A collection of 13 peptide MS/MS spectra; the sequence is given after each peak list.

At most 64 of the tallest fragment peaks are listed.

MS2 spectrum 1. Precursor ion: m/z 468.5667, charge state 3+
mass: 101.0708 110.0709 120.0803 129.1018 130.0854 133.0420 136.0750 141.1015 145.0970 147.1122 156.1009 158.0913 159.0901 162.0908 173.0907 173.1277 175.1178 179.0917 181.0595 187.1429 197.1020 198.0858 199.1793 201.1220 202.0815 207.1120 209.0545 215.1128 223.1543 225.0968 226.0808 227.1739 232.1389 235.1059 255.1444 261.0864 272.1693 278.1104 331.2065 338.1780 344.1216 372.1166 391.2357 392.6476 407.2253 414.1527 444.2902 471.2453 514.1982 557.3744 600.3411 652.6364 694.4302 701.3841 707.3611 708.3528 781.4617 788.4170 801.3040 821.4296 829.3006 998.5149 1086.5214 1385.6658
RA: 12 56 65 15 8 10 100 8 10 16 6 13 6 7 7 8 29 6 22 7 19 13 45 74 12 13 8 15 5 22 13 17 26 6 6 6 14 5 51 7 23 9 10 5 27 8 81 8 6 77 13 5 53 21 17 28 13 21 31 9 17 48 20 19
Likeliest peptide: QNYGC[Carbamidomethyl]SHLIVGR [99%]
Annotation:
* 101.0708 = a1
* 110.0709 = imm. H
* 133.0420 = imm. C(cam)
* 136.0750 = imm. Y
* 158.0913 = y1-NH3
* 175.1178 = y1
* 199.1793 = LI-CO internal
* 215.1128 = a2
* 225.0968 = b2-H2O
* 226.0808 = b2-NH3
* 227.1739 = LI internal
* 232.1389 = y2
* 278.1104 = NY internal
* 331.2065 = y3
* 338.1780 = SHL internal
* 391.2357 = y7++
* 444.2902 = y4
* 471.2453 = y8++
* 557.3744 = y5
* 694.4302 = y6
* 781.4617 = y7
* 829.3006 = b7-H2O
* 998.5149 = y9

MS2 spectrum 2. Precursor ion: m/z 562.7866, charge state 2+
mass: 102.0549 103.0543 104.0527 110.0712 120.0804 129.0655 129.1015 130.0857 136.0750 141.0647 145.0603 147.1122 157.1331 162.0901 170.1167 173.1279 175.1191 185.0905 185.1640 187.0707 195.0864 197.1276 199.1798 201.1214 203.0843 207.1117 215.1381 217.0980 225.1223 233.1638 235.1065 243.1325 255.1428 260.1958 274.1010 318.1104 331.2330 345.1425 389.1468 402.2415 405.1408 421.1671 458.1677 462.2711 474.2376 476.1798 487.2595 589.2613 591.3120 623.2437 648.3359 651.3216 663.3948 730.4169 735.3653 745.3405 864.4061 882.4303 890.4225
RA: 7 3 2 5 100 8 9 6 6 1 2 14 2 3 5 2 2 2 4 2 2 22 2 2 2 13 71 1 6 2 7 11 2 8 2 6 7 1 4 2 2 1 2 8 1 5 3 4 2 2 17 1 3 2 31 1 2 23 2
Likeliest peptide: EIFSGEMALK [99%]
Annotation:
* 102.0549 = a1
* 104.0527 = imm. M
* 120.0804 = imm. F
* 129.1015 = y1-H2O
* 130.0857 = y1-NH3
* 145.0603 = SG internal
* 147.1122 = y1
* 187.0707 = GE internal
* 203.0843 = MA internal
* 207.1117 = FS-CO internal
* 215.1381 = a2
* 217.0980 = FS-H2O internal
* 225.1223 = b2-H2O
* 235.1065 = FS internal
* 243.1325 = b2
* 260.1958 = y2
* 274.1010 = SGE internal
* 318.1104 = GEM internal
* 331.2330 = y3
* 389.1468 = GEMA internal
* 405.1408 = SGEM internal
* 421.1671 = FSGE internal
* 462.2711 = y4
* 591.3120 = y5
* 648.3359 = y6
* 735.3653 = y7
* 882.4303 = y8

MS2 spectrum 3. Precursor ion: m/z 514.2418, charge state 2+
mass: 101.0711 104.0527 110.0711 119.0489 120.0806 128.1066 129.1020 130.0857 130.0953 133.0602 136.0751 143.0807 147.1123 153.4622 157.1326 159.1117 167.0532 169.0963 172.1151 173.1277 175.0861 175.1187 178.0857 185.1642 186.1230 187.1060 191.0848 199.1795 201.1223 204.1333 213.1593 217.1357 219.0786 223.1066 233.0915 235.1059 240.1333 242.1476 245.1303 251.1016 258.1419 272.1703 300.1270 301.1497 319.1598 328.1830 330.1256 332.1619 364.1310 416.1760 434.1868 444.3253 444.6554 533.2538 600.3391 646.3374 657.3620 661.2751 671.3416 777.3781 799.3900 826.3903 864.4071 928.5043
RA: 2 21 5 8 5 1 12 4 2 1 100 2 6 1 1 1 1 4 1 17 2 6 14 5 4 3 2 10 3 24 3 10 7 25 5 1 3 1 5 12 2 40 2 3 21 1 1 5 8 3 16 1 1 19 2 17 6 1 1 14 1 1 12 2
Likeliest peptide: YSMLVDDGK [99%]
Annotation:
* 104.0527 = imm. M
* 129.1020 = y1-H2O
* 130.0857 = y1-NH3
* 136.0751 = imm. Y
* 147.1123 = y1
* 185.1642 = LV-CO internal
* 186.1230 = y2-H2O
* 187.1060 = y2-NH3
* 191.0848 = SM-CO internal
* 204.1333 = y2
* 213.1593 = LV internal
* 217.1357 = ML-CO internal
* 219.0786 = SM internal
* 223.1066 = a2
* 233.0915 = b2-H2O
* 245.1303 = ML internal
* 251.1016 = b2
* 301.1497 = y3-H2O
* 319.1598 = y3
* 328.1830 = LVD internal
* 330.1256 = VDD internal
* 332.1619 = SML internal
* 364.1310 = b3-H2O
* 416.1760 = y4-H2O
* 434.1868 = y4
* 533.2538 = y5
* 646.3374 = y6
* 777.3781 = y7
* 864.4071 = y8

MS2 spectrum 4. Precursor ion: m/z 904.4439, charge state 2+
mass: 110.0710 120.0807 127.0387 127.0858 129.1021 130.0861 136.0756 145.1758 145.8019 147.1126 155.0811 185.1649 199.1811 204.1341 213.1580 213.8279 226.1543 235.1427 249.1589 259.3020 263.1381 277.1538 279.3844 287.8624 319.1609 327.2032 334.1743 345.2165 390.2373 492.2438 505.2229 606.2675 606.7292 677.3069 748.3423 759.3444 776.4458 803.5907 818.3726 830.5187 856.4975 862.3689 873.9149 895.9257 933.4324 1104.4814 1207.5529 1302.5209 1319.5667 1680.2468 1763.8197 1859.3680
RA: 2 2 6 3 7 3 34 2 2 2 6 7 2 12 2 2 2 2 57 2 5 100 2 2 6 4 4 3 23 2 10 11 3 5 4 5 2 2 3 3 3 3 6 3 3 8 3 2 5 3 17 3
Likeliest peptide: YLIVNTGNANAATGEDGK [99%]
Annotation:
* 129.1021 = y1-H2O
* 130.0861 = y1-NH3
* 136.0756 = imm. Y
* 147.1126 = y1
* 185.1649 = IV-CO internal
* 204.1341 = y2
* 213.1580 = IV internal
* 249.1589 = a2
* 277.1538 = b2
* 319.1609 = y3
* 327.2032 = IVN internal
* 390.2373 = b3
* 505.2229 = y5
* 606.2675 = y6
* 677.3069 = y7
* 748.3423 = y8
* 895.9257 = prec-NH3++
* 933.4324 = y10
* 1104.4814 = y12
* 1319.5667 = y14

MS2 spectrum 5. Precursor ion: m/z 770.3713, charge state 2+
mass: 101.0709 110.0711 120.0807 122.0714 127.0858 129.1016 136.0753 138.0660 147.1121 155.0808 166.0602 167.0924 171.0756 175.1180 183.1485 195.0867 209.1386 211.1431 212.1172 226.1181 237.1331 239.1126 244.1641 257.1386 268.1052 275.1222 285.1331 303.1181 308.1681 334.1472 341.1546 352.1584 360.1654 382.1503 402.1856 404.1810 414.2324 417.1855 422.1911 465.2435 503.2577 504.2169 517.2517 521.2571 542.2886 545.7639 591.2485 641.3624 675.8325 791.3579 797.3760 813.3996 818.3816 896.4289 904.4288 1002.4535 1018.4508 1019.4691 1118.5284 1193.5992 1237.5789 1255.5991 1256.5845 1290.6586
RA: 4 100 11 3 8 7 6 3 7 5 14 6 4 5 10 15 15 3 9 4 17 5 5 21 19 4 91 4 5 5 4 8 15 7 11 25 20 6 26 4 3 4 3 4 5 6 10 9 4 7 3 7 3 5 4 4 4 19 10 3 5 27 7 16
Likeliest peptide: FHHVDLSISSGHGF [99%]
Annotation:
* 110.0711 = imm. H
* 120.0807 = imm. F
* 167.0924 = GH-CO internal
* 195.0867 = GH internal
* 209.1386 = HV-CO internal
* 237.1331 = HV internal
* 257.1386 = a2
* 275.1222 = HH internal
* 285.1331 = b2
* 352.1584 = HVD internal
* 360.1654 = y3
* 404.1810 = b3-H2O
* 417.1855 = y4
* 422.1911 = b3
* 465.2435 = HVDL internal
* 504.2169 = y5
* 521.2571 = b4
* 591.2485 = y6
* 791.3579 = y8
* 818.3816 = b7-H2O
* 1019.4691 = y10
* 1237.5789 = y12-H2O
* 1255.5991 = y12

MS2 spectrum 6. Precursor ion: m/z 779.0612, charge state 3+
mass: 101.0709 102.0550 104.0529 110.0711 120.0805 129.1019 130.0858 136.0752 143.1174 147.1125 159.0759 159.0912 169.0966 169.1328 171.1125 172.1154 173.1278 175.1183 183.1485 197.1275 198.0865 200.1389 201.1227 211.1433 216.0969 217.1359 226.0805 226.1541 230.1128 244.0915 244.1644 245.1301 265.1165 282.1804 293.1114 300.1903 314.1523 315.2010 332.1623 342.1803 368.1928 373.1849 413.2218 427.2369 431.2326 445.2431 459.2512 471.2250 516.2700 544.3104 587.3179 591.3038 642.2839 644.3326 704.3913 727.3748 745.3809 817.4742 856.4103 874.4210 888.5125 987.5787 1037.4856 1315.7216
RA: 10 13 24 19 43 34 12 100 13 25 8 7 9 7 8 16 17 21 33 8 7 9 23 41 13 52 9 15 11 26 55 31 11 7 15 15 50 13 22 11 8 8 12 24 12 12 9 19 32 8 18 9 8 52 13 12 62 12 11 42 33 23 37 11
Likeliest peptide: MLSIVPLMEGGGLYETGAGGSAPK [99%]
Annotation:
* 102.0550 = imm. E
* 104.0529 = imm. M
* 129.1019 = y1-H2O
* 130.0858 = y1-NH3
* 136.0752 = imm. Y
* 143.1174 = GL-CO internal
* 147.1125 = y1
* 159.0759 = TG internal
* 169.0966 = AP internal
* 169.1328 = VP-CO internal
* 171.1125 = GL internal
* 173.1278 = LS-CO internal
* 183.1485 = PL-CO internal
* 197.1275 = VP internal
* 198.0865 = GSA-H2O internal
* 201.1227 = LS internal
* 211.1433 = PL internal
* 216.0969 = GSA internal
* 217.1359 = a2
* 226.0805 = EGG-H2O internal
* 226.1541 = y2-H2O
* 230.1128 = TGA internal
* 244.0915 = EGG internal
* 244.1644 = y2
* 245.1301 = b2
* 265.1165 = YE-CO internal
* 282.1804 = SIV-H2O internal
* 293.1114 = YE internal
* 300.1903 = SIV internal
* 314.1523 = b3-H2O
* 315.2010 = y3
* 332.1623 = b3
* 342.1803 = PLM internal
* 427.2369 = b4-H2O
* 445.2431 = b4
* 459.2512 = y5
* 471.2250 = PLME internal
* 516.2700 = y6
* 544.3104 = b5
* 587.3179 = y7
* 644.3326 = y8
* 727.3748 = y9-H2O
* 745.3809 = y9
* 856.4103 = y10-H2O
* 874.4210 = y10
* 1037.4856 = y11

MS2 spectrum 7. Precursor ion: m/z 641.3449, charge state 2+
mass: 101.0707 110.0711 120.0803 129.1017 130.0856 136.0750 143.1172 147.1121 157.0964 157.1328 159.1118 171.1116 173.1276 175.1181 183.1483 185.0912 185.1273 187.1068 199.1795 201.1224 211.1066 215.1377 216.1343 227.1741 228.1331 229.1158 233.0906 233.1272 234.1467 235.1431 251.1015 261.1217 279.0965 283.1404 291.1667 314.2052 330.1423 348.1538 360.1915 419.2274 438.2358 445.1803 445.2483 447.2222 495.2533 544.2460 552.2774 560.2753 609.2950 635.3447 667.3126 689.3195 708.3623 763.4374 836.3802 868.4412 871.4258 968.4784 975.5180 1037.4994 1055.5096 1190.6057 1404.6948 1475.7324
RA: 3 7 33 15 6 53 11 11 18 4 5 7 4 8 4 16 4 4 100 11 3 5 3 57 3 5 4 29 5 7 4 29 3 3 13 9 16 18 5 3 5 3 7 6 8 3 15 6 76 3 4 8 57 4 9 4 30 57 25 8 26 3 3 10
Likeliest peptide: LLSPYVGGGFGSK [99%]
Annotation:
* 120.0803 = imm. F
* 129.1017 = y1-H2O
* 130.0856 = y1-NH3
* 136.0750 = imm. Y
* 147.1121 = y1
* 157.0964 = VG internal
* 173.1276 = LS-CO internal
* 185.0912 = SP internal
* 199.1795 = a2
* 201.1224 = LS internal
* 216.1343 = y2-H2O
* 227.1741 = b2
* 233.1272 = PY-CO internal
* 234.1467 = y2
* 261.1217 = PY internal
* 291.1667 = y3
* 314.2052 = b3
* 330.1423 = SPY-H2O internal
* 348.1538 = SPY internal
* 360.1915 = PYV internal
* 438.2358 = y4
* 447.2222 = SPYV internal
* 495.2533 = y5
* 552.2774 = y6
* 609.2950 = y7
* 708.3623 = y8
* 871.4258 = y9
* 968.4784 = y10
* 1037.4994 = y11-H2O
* 1055.5096 = y11

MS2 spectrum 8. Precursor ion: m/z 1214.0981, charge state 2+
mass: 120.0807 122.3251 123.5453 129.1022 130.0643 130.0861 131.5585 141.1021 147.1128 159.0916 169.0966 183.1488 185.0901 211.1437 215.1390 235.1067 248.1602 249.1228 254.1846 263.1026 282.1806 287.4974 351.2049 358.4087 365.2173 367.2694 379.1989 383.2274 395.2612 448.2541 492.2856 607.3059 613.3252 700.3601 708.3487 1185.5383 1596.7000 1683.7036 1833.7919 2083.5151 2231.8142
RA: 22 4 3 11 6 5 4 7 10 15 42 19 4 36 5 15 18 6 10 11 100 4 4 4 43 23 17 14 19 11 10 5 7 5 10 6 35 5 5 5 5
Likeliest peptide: LPALTTFSPNAEFGSWTDIMTK [90%]
Annotation:
* 120.0807 = imm. F
* 129.1022 = y1-H2O
* 130.0861 = y1-NH3
* 141.1021 = PA-CO internal
* 147.1128 = y1
* 159.0916 = imm. W
* 169.0966 = PA internal
* 183.1488 = a2
* 185.0901 = SP internal
* 211.1437 = b2
* 215.1390 = LT internal
* 235.1067 = FS internal
* 248.1602 = y2
* 249.1228 = TF internal
* 254.1846 = a3
* 282.1806 = b3
* 367.2694 = a4
* 379.1989 = y3
* 383.2274 = PALT internal
* 395.2612 = b4
* 492.2856 = y4
* 607.3059 = y5
* 708.3487 = y6
* 1185.5383 = y10

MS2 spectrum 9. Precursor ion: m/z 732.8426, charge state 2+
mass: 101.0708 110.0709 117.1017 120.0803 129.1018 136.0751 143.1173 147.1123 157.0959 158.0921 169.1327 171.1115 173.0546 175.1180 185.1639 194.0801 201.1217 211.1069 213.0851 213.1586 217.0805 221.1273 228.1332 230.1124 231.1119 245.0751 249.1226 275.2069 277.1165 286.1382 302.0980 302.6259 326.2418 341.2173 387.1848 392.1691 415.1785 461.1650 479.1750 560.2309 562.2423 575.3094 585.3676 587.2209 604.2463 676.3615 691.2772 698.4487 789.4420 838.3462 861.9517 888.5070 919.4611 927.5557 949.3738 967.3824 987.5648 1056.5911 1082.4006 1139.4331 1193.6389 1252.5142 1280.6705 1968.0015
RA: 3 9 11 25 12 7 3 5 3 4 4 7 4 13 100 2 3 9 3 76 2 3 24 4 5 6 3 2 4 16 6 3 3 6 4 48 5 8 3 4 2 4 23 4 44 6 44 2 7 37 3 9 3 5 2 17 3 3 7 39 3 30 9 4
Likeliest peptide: IVLGDEFSPDGC[Carbamidomethyl]R [99%]
Annotation:
* 120.0803 = imm. F
* 143.1173 = LG-CO internal
* 158.0921 = y1-NH3
* 171.1115 = LG internal
* 173.0546 = GD internal
* 175.1180 = y1
* 185.1639 = a2
* 213.0851 = PD internal
* 213.1586 = b2
* 217.0805 = DE-CO internal
* 245.0751 = DE internal
* 249.1226 = EF-CO internal
* 277.1165 = EF internal
* 286.1382 = LGD internal
* 302.0980 = GDE internal
* 326.2418 = b3
* 392.1691 = y3
* 415.1785 = LGDE internal
* 479.1750 = DEFS internal
* 587.2209 = y5-NH3
* 604.2463 = y5
* 691.2772 = y6
* 838.3462 = y7
* 949.3738 = y8-H2O
* 967.3824 = y8
* 1082.4006 = y9
* 1139.4331 = y10
* 1252.5142 = y11

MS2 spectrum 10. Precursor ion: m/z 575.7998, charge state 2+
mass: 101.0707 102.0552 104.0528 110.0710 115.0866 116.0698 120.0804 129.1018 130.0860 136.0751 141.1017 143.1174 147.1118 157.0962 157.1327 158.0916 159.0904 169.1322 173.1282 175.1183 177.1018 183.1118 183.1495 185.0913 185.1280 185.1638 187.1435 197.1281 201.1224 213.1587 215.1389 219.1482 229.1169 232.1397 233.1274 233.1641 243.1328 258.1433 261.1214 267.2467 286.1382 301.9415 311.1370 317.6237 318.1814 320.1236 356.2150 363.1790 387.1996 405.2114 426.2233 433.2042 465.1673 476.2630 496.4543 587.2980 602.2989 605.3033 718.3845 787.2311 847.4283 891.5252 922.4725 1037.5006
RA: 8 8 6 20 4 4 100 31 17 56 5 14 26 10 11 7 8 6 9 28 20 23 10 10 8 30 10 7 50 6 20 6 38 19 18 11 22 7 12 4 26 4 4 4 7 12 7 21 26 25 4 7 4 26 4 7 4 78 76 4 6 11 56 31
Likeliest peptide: LDGFIELMGR [99%]
Annotation:
* 102.0552 = imm. E
* 104.0528 = imm. M
* 120.0804 = imm. F
* 158.0916 = y1-NH3
* 175.1183 = y1
* 201.1224 = a2
* 215.1389 = IE-CO internal
* 229.1169 = b2
* 232.1397 = y2
* 243.1328 = IE internal
* 258.1433 = a3
* 286.1382 = b3
* 318.1814 = GFI internal
* 320.1236 = DGF internal
* 356.2150 = IEL internal
* 363.1790 = y3
* 405.2114 = a4
* 433.2042 = b4
* 476.2630 = y4
* 587.2980 = y5-H2O
* 605.3033 = y5
* 718.3845 = y6
* 922.4725 = y8
* 1037.5006 = y9

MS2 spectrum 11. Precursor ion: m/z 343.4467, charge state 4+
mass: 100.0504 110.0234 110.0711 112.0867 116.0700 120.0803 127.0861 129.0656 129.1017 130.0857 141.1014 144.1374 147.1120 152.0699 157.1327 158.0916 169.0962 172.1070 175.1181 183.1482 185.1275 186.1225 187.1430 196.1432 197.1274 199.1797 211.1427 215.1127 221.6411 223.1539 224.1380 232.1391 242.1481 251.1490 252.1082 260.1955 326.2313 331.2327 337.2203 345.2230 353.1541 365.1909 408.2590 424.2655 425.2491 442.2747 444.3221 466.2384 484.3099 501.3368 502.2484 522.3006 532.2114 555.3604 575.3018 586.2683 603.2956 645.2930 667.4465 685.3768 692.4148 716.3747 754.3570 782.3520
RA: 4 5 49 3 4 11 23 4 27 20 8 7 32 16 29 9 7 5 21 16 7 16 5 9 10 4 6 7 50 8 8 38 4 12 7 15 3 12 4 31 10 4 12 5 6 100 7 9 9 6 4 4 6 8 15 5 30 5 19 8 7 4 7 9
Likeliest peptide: NVTNHLHIPLGR [99%]
Annotation:
* 110.0711 = imm. H
* 112.0867 = imm. R-NH3
* 158.0916 = y1-NH3
* 175.1181 = y1
* 183.1482 = IP-CO internal
* 186.1225 = a2
* 211.1427 = IP internal
* 215.1127 = y2-NH3
* 221.6411 = y4++
* 223.1539 = HL-CO internal
* 232.1391 = y2
* 251.1490 = HL internal
* 252.1082 = NH internal
* 345.2230 = y3
* 353.1541 = TNH internal
* 365.1909 = NHL internal
* 424.2655 = y4-H2O
* 425.2491 = y4-NH3
* 442.2747 = y4
* 466.2384 = TNHL internal
* 502.2484 = NHLH internal
* 555.3604 = y5
* 692.4148 = y6

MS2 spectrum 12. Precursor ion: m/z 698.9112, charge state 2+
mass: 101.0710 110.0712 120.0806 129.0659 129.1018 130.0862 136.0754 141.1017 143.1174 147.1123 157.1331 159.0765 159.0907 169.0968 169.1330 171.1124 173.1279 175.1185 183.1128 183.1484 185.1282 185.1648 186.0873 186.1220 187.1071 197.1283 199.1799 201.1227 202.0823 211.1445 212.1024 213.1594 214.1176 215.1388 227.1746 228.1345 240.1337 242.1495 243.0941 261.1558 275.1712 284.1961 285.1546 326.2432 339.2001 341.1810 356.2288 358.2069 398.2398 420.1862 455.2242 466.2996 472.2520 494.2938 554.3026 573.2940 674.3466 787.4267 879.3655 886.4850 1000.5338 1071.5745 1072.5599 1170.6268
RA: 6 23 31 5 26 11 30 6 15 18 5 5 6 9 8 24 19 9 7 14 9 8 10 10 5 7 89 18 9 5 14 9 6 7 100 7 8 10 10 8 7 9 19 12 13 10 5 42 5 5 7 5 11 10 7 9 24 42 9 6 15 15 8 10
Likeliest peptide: LLVANVLTTNPNK [99%]
Annotation:
* 129.1018 = y1-H2O
* 130.0862 = y1-NH3
* 143.1174 = VA-CO internal
* 147.1123 = y1
* 171.1124 = VA internal
* 185.1648 = LV-CO internal
* 186.0873 = AN internal
* 186.1220 = NV-CO internal
* 197.1283 = LT-H2O internal
* 199.1799 = a2
* 212.1024 = NP internal
* 213.1594 = LV internal
* 214.1176 = NV internal
* 215.1388 = LT internal
* 227.1746 = b2
* 261.1558 = y2
* 284.1961 = LVA internal
* 285.1546 = VAN internal
* 326.2432 = b3
* 341.1810 = y3-NH3
* 358.2069 = y3
* 398.2398 = LVAN internal
* 455.2242 = y4-NH3
* 472.2520 = y4
* 494.2938 = b5-NH3
* 573.2940 = y5
* 674.3466 = y6
* 787.4267 = y7
* 886.4850 = y8
* 1000.5338 = y9
* 1071.5745 = y10
* 1170.6268 = y11

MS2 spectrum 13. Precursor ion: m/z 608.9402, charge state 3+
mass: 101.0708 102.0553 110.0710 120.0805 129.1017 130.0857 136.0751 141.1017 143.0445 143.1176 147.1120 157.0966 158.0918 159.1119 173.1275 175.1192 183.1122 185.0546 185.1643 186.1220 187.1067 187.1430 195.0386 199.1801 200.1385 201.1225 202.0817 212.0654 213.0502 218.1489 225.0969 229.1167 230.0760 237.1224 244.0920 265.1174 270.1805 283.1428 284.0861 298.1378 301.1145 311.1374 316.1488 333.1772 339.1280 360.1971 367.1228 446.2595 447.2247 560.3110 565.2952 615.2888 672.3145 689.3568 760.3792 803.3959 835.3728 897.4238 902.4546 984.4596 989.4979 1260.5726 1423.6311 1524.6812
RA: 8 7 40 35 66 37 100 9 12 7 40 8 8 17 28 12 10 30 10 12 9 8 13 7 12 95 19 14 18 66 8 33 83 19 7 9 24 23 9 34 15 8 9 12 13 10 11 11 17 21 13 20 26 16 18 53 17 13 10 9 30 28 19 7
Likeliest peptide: DNATYFESHAQDIDAK [99%]
Annotation:
* 101.0708 = imm. Q
* 102.0553 = imm. E
* 110.0710 = imm. H
* 120.0805 = imm. F
* 129.1017 = y1-H2O
* 130.0857 = y1-NH3
* 136.0751 = imm. Y
* 147.1120 = y1
* 200.1385 = y2-H2O
* 201.1225 = y2-NH3
* 202.0817 = a2
* 212.0654 = b2-H2O
* 213.0502 = b2-NH3
* 218.1489 = y2
* 225.0969 = SH internal
* 229.1167 = DI internal
* 230.0760 = b2
* 237.1224 = TY-CO internal
* 244.0920 = QD internal
* 265.1174 = TY internal
* 283.1428 = YF-CO internal
* 284.0861 = b3-NH3
* 301.1145 = b3
* 311.1374 = YF internal
* 316.1488 = y3-NH3
* 333.1772 = y3
* 446.2595 = y4
* 672.3145 = y6-NH3
* 689.3568 = y6
* 760.3792 = y7
* 897.4238 = y8
* 984.4596 = y9
* 1260.5726 = y11
* 1423.6311 = y12
* 1524.6812 = y13

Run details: Digestion was done with trypsin. Instrument = Q Exactive. Note that fragments of known charge are reported as if singly charged.